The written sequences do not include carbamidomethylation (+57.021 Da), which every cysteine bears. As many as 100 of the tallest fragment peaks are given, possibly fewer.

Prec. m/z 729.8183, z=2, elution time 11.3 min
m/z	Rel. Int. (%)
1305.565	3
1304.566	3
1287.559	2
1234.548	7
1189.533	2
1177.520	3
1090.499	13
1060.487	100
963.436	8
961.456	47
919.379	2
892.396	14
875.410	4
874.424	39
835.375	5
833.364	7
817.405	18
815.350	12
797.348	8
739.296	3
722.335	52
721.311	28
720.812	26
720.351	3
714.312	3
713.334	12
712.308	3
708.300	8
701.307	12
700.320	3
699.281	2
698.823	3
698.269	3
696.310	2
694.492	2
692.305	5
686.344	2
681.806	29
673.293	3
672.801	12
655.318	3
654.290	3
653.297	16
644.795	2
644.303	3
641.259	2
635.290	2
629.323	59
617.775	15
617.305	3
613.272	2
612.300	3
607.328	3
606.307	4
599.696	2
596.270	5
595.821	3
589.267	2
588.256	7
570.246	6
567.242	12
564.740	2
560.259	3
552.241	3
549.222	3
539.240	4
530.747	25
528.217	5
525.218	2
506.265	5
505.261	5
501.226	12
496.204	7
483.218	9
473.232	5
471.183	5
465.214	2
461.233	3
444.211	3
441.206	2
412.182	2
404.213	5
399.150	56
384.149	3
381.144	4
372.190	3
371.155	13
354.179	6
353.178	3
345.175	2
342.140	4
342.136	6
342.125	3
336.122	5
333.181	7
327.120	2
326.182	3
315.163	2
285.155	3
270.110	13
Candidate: GPDEPAGDNTTAEGK
Confidence: secure
Mods: none
Calculated mass: 1457.6270 Da
Precursor error: -3.4 ppm
Share of listed intensity explained: 40%
Stretches of unproven order: E13-K15
Annotation:
b3	270.110
y3-18	315.163
y3	333.181
a4	371.155
b4-18	381.144
b4	399.150
y4	404.213
b5	496.204
y5	505.261
y11^2	530.747
b6-18	549.222
b6	567.242
y6	606.307
y14-18^2	692.305
y14^2	701.307
y7	720.351
parent-18^2	720.812
parent-17^2	721.311
b8	739.296
y8	835.375
y9	892.396
y10	963.436
y11	1060.487
y12	1189.533
y13	1304.566
y13 isotope	1305.565

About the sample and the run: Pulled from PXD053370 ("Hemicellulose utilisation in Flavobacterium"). Source species: Flavobacterium sp. F52. Experimental condition: strain: DSM2064 (UW101); material: whole cells; medium: minimal A medium with xyloglucan. Peptides were generated by digestion with trypsin. Instrument of acquisition: Orbitrap Fusion.